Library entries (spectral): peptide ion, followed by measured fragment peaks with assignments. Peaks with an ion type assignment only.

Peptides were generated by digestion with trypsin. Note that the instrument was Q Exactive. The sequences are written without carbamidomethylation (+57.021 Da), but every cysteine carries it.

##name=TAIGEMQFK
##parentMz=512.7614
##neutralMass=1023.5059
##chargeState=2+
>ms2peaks
#1 101.0712: 26 [immonium Q]
#2 102.0553: 2 [immonium E]
#3 104.0532: 17 [immonium M]
#4 120.0811: 6 [immonium F]
#5 129.1023: 19 [y1-H2O]
#6 130.0864: 8 [y1-NH3]
#7 145.0974: 100 [a2]
#8 147.1127: 14 [y1]
#9 171.1128: 7 [IG internal]
#10 173.0922: 45 [b2]
#11 187.0716: 15 [GE internal]
#12 260.1067: 25 [MQ internal]
#13 276.1342: 2 [QF internal]
#14 276.1707: 3 [y2-H2O]
#15 294.1815: 27 [y2]
#16 300.1554: 10 [IGE internal]
#17 318.1115: 9 [GEM internal]
#18 371.1389: 2 [EMQ-H2O internal]
#19 389.1472: 2 [EMQ internal]
#20 404.2302: 9 [y3-H2O]
#21 405.2118: 14 [y3-NH3]
#22 422.2394: 8 [y3]
#23 431.1968: 3 [IGEM internal]
#24 446.1726: 7 [GEMQ internal]
#25 553.2787: 17 [y4]
#26 682.3221: 3 [y5]
#27 739.3422: 53 [y6]
#28 852.4235: 14 [y7]
Chance of being right: 99%

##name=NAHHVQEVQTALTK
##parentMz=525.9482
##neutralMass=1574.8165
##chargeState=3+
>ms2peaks
#1 101.0708: 28 [immonium Q]
#2 110.0721: 100 [immonium H]
#3 129.1027: 60 [y1-H2O]
#4 130.0867: 30 [y1-NH3]
#5 147.1127: 23 [y1]
#6 158.0929: 59 [a2]
#7 248.1603: 34 [y2]
#8 295.1510: 25 [a3]
#9 323.1474: 11 [b3]
#10 344.1694: 10 [b6++]
#11 361.2429: 13 [y3]
#12 432.2078: 10 [a4]
#13 460.2048: 24 [b4]
#14 559.2762: 12 [b5]
#15 661.3873: 10 [y6]
#16 816.3785: 40 [b7]
Chance of being right: 99%

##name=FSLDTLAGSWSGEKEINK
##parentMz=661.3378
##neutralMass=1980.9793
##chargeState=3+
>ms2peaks
#1 120.0814: 100 [immonium F]
#2 129.1028: 28 [y1-H2O]
#3 130.0866: 8 [y1-NH3]
#4 147.1135: 13 [y1]
#5 159.0919: 18 [immonium W]
#6 207.1134: 34 [a2]
#7 217.0983: 3 [b2-H2O]
#8 235.1086: 12 [b2]
#9 261.1569: 10 [y2]
#10 631.3722: 5 [y5]
#11 817.4285: 4 [y7]
#12 904.4697: 11 [y8]
#13 1090.5435: 5 [y9]
#14 1234.6036: 9 [y11]
#15 1305.6335: 6 [y12]
Chance of being right: 99%

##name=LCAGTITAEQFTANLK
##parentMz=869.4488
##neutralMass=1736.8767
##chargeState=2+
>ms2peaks
#1 101.0709: 36 [immonium Q]
#2 120.0815: 74 [immonium F]
#3 129.1026: 73 [y1-H2O]
#4 130.0863: 23 [y1-NH3]
#5 133.0433: 48 [immonium C(cam)]
#6 147.1130: 43 [y1]
#7 212.1033: 22 [AGT-H2O internal]
#8 230.1135: 26 [AGT internal]
#9 246.1273: 34 [a2]
#10 260.1970: 27 [y2]
#11 274.1224: 100 [b2]
#12 287.1349: 20 [TAN internal]
#13 289.0973: 46 [CAG internal]
#14 329.1445: 19 [AEQ internal]
#15 345.1599: 22 [b3]
#16 357.2139: 17 [y3-NH3]
#17 374.2402: 40 [y3]
#18 390.1439: 14 [CAGT internal]
#19 430.1961: 23 [TAEQ internal]
#20 445.2794: 45 [y4]
#21 485.2173: 42 [b5-H2O]
#22 546.3254: 60 [y5]
#23 693.3933: 39 [y6]
#24 804.4187: 11 [y7-NH3]
#25 821.4523: 23 [y7]
#26 950.4896: 30 [y8]
#27 1021.5320: 45 [y9]
#28 1122.5857: 66 [y10]
#29 1235.6718: 19 [y11]
Chance of being right: 99%